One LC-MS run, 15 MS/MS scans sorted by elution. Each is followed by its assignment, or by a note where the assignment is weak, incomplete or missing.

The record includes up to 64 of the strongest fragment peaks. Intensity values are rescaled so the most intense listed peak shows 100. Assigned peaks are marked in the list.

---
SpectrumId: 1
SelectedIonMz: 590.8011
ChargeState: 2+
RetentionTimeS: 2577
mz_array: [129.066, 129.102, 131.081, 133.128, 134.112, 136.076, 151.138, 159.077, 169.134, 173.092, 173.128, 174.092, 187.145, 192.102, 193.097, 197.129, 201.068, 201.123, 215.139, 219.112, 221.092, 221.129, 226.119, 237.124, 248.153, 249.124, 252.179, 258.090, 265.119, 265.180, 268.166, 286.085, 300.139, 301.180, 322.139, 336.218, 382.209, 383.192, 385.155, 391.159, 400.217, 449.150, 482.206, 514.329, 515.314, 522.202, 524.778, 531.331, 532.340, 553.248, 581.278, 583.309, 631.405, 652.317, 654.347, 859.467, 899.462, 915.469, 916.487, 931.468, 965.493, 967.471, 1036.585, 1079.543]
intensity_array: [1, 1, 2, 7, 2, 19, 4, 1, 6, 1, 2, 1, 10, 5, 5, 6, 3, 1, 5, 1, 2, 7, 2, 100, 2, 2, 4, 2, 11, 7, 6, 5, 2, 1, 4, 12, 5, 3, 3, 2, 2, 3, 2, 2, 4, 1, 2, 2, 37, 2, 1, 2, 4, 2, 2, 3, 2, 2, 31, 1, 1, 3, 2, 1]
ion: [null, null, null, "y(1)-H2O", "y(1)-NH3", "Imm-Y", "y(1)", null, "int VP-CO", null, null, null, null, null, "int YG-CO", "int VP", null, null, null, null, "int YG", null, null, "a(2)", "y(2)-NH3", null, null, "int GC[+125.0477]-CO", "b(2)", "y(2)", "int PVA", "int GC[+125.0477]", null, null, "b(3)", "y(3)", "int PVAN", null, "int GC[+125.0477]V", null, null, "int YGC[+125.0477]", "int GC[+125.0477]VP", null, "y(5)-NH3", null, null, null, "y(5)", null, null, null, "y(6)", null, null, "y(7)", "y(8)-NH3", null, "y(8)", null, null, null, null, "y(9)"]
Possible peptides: {"TYGC[+125.0477]VPVANK[+4.0251]": "90%"}

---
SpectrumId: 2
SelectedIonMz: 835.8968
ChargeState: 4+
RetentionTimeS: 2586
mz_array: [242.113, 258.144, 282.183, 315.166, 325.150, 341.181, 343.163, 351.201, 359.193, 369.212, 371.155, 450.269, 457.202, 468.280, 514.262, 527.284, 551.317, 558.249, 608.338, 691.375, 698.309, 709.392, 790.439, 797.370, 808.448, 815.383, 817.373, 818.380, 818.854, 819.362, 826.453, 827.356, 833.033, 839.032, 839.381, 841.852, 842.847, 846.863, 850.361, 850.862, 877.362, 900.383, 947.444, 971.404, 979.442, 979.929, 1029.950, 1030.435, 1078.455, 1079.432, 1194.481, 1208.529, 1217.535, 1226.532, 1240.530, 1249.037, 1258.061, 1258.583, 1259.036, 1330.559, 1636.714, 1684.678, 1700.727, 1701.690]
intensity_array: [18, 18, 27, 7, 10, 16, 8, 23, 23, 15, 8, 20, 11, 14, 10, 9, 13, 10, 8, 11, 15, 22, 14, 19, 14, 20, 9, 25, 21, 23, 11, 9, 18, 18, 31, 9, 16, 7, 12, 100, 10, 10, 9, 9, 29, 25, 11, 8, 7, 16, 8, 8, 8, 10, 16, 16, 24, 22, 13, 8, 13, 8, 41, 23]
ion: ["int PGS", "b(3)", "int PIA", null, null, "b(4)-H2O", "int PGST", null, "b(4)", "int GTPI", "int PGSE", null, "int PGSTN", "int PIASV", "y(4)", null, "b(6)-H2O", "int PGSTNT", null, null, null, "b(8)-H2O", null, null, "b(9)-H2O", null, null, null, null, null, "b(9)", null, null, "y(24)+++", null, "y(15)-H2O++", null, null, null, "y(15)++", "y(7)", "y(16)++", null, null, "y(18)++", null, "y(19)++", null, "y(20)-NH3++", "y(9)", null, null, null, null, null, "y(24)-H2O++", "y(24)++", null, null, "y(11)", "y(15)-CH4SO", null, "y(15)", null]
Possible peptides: {"TVGTPIASVPGSTNTGTVPGSEK[+8.0142]DSDSM[+15.9949]ETEEK[+8.0142]": "90%"}

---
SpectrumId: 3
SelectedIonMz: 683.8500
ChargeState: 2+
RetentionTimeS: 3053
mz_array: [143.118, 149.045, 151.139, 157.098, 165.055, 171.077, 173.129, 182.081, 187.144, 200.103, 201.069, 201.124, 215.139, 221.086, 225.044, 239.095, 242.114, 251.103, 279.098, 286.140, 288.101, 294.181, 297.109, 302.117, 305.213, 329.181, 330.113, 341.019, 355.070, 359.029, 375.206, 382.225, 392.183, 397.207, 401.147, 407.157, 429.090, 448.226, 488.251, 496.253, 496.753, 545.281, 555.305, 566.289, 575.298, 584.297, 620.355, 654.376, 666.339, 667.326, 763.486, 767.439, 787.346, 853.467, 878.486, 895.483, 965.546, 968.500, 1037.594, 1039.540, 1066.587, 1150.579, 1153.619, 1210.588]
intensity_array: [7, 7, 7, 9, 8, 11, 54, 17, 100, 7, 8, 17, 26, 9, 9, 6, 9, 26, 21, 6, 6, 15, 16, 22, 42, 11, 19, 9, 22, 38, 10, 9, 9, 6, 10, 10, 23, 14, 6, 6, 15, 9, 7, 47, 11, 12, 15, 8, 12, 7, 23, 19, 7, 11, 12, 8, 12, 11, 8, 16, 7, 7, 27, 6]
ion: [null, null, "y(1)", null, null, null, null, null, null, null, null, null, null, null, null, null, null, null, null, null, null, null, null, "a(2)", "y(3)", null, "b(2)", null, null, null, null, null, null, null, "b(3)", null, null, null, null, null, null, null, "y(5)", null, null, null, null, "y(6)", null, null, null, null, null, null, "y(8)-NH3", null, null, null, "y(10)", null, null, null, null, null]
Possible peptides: {"TC[+125.0477]AAQLVSYPGK[+4.0251]": "55%"}

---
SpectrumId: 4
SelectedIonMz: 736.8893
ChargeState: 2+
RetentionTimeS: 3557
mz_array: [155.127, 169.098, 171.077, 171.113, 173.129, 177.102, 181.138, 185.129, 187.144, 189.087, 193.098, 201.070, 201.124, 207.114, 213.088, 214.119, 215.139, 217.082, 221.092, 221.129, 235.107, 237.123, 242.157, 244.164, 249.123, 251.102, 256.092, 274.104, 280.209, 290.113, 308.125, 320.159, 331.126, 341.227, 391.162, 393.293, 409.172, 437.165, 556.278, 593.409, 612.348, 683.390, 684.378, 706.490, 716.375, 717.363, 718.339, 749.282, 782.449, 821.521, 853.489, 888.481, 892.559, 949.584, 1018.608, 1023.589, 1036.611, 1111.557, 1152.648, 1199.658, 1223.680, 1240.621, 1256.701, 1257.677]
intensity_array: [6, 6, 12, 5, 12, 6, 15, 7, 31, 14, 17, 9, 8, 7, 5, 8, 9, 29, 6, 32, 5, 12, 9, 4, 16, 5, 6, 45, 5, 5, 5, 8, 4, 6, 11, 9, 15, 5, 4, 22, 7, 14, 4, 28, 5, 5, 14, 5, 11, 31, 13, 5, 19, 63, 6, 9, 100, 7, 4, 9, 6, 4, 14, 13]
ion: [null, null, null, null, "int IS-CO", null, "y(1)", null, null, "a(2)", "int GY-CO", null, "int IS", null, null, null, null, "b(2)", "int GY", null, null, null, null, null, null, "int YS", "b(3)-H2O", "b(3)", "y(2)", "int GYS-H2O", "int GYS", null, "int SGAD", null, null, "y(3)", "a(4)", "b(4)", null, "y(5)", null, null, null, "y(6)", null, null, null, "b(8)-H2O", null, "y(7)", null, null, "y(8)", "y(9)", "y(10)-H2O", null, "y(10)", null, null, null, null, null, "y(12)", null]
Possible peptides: {"TDGYSGADISIIVR[+6.0201]": "99%"}

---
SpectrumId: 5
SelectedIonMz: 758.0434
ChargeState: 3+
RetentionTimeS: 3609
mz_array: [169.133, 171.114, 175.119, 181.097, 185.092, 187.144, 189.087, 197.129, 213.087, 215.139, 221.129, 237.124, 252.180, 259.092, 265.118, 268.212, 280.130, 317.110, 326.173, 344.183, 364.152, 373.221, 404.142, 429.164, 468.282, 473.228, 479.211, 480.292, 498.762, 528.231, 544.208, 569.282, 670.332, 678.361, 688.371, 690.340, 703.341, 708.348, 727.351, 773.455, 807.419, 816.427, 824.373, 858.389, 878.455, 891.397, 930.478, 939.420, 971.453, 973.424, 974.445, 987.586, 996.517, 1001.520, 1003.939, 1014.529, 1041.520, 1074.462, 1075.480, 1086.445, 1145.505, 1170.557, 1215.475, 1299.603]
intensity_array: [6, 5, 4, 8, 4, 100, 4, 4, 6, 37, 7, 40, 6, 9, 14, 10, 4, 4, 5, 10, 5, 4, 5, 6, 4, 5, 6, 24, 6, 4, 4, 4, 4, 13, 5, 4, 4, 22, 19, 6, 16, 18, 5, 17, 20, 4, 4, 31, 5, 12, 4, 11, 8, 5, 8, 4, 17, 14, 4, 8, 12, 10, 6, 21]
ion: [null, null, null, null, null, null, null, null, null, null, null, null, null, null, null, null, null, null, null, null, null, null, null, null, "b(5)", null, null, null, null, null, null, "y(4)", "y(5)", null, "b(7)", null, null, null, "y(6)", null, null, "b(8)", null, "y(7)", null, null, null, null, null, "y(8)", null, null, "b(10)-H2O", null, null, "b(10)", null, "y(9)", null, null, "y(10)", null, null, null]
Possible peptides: {"IPSAVGYQPTLATDMGTMQER[+6.0201]": "99%"}

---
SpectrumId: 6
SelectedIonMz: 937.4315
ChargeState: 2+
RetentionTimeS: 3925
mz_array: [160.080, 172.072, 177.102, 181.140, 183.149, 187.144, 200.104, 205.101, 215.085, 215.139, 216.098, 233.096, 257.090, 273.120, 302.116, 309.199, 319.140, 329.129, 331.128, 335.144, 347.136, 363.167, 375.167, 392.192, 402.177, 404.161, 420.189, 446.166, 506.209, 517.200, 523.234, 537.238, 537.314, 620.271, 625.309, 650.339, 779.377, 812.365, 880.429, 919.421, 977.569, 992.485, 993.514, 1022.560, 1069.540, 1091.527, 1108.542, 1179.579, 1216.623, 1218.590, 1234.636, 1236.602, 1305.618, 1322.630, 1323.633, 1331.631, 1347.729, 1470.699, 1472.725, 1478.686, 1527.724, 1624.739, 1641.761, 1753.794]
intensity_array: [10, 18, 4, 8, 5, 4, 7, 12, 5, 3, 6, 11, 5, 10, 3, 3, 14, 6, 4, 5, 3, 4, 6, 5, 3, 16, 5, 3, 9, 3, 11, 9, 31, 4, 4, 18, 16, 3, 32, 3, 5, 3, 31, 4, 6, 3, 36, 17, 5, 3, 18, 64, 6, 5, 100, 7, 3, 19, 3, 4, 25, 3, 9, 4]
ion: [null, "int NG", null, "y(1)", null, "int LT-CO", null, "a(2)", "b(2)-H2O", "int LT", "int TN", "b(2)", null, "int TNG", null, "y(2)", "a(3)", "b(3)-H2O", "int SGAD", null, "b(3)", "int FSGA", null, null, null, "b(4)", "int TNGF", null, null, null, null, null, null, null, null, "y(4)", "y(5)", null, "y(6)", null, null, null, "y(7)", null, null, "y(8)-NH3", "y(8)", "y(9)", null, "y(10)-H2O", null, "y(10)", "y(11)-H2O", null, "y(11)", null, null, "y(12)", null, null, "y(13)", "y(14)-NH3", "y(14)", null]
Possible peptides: {"MTNGFSGADLTEIC[+125.0477]QR[+6.0201]": "90%"}

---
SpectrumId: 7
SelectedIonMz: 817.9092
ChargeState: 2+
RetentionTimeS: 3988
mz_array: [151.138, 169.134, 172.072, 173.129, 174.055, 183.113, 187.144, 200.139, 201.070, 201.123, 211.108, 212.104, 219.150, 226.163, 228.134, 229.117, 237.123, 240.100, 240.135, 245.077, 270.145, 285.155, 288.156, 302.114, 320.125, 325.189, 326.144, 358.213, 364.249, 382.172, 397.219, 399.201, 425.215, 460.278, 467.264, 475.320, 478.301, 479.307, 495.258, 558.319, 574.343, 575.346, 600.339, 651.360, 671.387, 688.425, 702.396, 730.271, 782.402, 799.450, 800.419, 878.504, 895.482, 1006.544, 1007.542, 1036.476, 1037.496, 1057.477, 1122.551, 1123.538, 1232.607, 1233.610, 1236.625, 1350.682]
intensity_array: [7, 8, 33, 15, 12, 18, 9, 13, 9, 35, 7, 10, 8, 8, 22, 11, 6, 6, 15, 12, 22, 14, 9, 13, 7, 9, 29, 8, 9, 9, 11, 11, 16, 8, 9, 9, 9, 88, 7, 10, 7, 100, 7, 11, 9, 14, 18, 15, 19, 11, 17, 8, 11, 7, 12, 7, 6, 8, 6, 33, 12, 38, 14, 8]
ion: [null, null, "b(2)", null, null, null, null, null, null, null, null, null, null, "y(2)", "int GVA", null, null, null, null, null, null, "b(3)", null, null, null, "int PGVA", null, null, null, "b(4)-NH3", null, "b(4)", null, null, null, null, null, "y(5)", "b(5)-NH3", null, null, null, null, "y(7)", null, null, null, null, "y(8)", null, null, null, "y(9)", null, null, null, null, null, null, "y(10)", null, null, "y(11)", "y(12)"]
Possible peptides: {"GNINIC[+125.0477]LMGDPGVAK[+8.0142]": "90%"}

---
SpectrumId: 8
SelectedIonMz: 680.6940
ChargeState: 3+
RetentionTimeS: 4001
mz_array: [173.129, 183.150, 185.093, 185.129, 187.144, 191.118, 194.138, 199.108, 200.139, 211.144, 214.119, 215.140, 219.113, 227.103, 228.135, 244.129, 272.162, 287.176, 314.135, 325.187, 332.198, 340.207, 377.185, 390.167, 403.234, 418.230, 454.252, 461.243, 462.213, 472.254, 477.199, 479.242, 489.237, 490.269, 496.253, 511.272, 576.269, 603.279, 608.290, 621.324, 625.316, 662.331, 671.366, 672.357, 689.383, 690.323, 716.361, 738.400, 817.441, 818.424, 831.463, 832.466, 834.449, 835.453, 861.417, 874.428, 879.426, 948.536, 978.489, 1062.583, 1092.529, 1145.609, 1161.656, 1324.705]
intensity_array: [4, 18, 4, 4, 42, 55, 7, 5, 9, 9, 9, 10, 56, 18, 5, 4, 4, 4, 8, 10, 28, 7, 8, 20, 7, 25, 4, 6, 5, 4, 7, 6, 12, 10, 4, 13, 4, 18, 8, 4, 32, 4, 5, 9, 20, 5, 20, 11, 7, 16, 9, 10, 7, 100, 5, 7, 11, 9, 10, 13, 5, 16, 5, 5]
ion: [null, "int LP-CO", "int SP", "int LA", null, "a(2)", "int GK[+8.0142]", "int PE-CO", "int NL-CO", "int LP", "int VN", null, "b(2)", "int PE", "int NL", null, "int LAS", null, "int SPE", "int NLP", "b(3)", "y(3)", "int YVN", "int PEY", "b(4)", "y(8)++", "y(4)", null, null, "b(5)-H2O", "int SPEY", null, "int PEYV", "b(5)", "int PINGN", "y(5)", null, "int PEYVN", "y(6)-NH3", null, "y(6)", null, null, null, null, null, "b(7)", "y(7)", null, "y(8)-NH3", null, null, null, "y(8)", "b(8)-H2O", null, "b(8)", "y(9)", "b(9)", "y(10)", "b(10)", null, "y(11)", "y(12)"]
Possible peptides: {"AFLASPEYVNLPINGNGK[+8.0142]Q": "99%"}

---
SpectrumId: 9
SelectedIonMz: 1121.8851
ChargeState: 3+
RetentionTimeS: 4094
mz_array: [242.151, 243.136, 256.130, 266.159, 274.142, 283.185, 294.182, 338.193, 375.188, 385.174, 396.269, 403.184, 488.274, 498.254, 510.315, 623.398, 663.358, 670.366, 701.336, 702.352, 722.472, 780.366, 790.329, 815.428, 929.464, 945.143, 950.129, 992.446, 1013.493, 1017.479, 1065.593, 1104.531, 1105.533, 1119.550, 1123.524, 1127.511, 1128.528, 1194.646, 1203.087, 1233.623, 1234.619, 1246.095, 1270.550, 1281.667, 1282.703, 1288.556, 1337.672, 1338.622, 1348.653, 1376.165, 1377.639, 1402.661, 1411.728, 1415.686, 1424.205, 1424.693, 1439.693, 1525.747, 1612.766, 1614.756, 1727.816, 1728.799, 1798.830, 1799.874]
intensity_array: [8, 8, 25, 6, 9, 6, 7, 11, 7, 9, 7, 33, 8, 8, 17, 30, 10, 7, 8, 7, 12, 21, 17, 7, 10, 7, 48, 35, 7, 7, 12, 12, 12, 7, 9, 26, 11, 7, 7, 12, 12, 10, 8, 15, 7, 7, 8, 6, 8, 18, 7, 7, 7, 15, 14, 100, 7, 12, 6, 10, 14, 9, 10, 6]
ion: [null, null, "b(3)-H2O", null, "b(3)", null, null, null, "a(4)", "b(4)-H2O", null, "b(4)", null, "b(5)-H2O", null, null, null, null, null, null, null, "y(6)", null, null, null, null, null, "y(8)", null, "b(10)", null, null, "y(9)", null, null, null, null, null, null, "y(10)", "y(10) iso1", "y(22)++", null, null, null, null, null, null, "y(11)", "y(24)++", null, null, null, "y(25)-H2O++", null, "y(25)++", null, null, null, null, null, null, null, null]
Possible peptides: {"SSVELPPYSGTVLC[+125.0477]GTQ[+0.9840]AVDKLPDGQEYQR": "70%", "SSVELPPYSGTVLC[+125.0477]GTQAVDKLPDGQEYQR with an M+1 precursor": "20%"}

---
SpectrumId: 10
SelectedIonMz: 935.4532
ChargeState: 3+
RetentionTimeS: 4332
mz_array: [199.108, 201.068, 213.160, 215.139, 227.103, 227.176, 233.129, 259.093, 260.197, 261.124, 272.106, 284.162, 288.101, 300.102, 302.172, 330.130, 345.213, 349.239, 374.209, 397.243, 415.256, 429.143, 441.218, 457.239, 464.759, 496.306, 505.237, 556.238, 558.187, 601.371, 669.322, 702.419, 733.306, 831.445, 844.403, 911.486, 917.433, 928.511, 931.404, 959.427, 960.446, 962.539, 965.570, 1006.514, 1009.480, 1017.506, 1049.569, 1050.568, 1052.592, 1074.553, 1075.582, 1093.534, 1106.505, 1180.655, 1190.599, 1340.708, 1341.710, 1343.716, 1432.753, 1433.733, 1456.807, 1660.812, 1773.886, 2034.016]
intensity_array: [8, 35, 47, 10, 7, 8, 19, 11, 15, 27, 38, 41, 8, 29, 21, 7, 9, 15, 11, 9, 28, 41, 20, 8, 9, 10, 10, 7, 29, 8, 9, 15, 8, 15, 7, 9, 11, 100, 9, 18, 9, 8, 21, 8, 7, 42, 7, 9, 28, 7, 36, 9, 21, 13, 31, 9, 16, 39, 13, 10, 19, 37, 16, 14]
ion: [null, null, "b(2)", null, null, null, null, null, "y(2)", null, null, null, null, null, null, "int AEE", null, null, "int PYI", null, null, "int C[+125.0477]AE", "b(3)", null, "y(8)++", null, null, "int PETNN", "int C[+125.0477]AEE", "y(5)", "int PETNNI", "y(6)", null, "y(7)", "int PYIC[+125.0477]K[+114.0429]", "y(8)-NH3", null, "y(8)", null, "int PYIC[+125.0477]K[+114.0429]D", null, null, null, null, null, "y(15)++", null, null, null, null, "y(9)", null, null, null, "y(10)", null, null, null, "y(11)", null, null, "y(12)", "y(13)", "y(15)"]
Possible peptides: {"VIC[+125.0477]AEEPYIC[+125.0477]K[+114.0429]DFPETNNILK with an M+1 precursor": "90%"}

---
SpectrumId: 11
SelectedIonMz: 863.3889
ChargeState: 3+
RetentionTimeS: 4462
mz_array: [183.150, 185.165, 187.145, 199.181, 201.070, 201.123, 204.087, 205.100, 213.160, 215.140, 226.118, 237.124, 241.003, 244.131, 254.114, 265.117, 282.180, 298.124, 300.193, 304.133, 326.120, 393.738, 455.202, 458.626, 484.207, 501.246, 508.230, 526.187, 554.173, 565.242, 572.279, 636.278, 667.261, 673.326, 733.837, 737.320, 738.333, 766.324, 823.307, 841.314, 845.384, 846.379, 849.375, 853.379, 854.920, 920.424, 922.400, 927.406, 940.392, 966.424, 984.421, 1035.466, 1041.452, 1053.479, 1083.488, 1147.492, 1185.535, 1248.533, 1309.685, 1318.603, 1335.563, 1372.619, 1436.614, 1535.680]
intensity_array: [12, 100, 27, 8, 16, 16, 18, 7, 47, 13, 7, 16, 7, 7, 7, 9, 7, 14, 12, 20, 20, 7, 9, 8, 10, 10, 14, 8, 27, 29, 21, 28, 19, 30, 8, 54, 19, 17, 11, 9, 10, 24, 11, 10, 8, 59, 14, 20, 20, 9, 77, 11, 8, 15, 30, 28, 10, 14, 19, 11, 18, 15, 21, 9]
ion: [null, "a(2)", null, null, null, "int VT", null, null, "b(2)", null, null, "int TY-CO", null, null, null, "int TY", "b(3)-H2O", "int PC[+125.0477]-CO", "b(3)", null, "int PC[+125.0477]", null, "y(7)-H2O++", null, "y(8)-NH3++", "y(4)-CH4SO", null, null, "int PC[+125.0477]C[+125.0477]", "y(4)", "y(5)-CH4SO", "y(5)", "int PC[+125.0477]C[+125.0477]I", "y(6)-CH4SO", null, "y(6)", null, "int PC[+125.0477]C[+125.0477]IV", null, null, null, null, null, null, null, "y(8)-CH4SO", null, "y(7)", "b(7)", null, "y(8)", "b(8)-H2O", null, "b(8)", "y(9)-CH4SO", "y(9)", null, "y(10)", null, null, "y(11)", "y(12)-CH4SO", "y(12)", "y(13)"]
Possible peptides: {"LVSSPC[+125.0477]C[+125.0477]IVTSTYGW[+3.9949]TANM[+15.9949]ER": "40%"}

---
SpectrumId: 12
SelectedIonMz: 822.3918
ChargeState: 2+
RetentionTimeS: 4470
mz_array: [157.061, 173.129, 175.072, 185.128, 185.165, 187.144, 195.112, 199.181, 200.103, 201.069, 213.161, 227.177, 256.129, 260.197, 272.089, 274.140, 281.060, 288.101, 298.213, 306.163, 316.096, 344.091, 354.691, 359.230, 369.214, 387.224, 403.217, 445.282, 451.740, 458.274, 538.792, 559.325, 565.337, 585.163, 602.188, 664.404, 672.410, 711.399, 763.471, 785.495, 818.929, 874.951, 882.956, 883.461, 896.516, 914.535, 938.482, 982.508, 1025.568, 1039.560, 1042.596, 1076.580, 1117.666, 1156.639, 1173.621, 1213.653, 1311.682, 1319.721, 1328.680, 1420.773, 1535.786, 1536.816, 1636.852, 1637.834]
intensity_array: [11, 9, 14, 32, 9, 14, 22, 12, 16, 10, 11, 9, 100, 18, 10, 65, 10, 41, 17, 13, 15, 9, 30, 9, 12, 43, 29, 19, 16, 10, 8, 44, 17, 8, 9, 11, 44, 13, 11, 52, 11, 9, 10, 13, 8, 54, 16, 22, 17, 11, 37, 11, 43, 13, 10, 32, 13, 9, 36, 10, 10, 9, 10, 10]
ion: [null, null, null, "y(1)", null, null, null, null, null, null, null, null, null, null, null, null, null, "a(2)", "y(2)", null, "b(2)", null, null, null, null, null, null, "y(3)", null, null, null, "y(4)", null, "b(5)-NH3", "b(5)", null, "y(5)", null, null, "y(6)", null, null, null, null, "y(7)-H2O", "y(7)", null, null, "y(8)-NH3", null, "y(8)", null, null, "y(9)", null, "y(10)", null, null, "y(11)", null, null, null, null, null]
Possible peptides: {"SC[+125.0477]DGNQELLNFLR[+10.0083]": "90%"}

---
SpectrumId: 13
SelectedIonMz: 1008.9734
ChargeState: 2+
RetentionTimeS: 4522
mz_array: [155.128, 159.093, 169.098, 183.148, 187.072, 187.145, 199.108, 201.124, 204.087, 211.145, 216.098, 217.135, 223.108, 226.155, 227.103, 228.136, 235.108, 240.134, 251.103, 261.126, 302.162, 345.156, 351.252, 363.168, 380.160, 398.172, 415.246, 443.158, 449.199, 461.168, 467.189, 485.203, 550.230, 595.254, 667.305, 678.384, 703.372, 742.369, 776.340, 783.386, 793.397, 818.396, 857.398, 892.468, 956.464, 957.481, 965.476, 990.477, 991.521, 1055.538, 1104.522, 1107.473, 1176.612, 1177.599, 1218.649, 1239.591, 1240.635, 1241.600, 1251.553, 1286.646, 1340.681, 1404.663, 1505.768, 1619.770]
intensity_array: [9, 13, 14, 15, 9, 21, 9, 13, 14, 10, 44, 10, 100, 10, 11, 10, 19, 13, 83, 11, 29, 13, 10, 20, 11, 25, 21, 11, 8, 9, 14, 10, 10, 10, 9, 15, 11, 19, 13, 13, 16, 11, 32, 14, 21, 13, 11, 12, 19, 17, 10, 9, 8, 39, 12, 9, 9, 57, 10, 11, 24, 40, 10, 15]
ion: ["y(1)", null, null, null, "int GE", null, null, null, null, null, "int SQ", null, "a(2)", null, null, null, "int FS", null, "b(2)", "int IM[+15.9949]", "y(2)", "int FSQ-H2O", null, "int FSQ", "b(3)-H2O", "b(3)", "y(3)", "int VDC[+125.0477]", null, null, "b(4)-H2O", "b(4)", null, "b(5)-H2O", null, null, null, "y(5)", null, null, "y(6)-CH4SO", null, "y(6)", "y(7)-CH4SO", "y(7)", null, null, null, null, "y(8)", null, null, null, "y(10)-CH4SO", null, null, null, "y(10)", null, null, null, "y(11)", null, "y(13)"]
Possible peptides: {"SYFSQYGEVVDC[+125.0477]VIM[+15.9949]K[+8.0142]": "90%"}

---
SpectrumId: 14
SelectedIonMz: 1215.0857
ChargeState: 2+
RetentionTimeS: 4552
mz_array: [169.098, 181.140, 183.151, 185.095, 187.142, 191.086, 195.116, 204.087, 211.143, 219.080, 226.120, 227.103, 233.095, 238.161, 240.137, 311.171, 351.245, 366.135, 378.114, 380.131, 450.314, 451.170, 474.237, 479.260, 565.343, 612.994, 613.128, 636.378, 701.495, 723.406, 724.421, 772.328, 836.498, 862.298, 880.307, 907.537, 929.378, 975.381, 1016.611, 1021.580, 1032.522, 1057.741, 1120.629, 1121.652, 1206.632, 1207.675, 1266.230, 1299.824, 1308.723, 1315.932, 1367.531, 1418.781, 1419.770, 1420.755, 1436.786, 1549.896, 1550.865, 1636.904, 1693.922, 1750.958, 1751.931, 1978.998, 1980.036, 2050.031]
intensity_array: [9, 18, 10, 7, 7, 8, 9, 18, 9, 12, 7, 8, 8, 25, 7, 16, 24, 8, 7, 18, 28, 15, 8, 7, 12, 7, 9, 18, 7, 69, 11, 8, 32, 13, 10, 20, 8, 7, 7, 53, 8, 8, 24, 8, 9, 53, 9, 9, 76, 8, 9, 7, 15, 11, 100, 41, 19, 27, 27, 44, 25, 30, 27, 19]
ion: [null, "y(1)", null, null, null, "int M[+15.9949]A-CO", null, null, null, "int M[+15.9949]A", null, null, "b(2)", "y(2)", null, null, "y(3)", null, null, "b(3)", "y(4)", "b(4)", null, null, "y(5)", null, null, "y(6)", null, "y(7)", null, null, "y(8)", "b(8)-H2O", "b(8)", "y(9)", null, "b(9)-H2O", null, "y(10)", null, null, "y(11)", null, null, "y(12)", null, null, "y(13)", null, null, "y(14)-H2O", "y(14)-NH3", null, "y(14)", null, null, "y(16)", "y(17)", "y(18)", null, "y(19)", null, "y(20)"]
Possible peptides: {"TMM[+15.9949]AC[+125.0477]GGSIQTSVNALSADVLGR[+6.0201]": "85%"}

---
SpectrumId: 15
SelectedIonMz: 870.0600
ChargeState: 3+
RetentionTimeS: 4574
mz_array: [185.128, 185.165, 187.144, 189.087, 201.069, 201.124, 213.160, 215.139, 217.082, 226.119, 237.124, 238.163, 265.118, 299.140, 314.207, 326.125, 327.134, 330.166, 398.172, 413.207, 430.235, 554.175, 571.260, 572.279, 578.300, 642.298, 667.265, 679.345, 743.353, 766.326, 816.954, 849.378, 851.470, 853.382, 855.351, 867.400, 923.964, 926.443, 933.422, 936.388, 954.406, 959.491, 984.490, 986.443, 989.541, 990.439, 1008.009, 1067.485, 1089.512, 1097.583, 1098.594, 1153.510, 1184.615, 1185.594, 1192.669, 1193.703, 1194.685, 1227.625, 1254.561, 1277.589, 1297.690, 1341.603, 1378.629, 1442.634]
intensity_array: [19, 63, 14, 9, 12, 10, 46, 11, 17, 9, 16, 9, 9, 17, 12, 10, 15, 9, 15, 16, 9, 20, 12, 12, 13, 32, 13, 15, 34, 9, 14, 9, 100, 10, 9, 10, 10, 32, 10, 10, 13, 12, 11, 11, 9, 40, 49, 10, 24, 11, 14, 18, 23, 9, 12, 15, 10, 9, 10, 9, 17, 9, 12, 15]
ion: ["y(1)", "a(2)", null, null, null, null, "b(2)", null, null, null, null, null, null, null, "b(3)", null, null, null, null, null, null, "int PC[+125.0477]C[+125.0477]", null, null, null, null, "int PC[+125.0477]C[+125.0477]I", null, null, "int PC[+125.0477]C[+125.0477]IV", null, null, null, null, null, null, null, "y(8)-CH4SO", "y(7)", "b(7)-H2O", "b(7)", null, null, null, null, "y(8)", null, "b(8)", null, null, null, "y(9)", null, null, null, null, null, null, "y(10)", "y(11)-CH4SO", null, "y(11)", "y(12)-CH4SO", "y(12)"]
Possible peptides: {"LVTSPC[+125.0477]C[+125.0477]IVTSTYGWTANM[+15.9949]ER[+10.0083]": "90%"}

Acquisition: Sample origin: Homo sapiens. Experimental condition: strain: HAP1; material: cells; dose: 5 µM; time: 4 hours; extract: diGly (ubiquitin remnant) peptide enrichment. The digest was prepared with trypsin. Instrument and fragmentation method: Q Exactive Plus, HCD.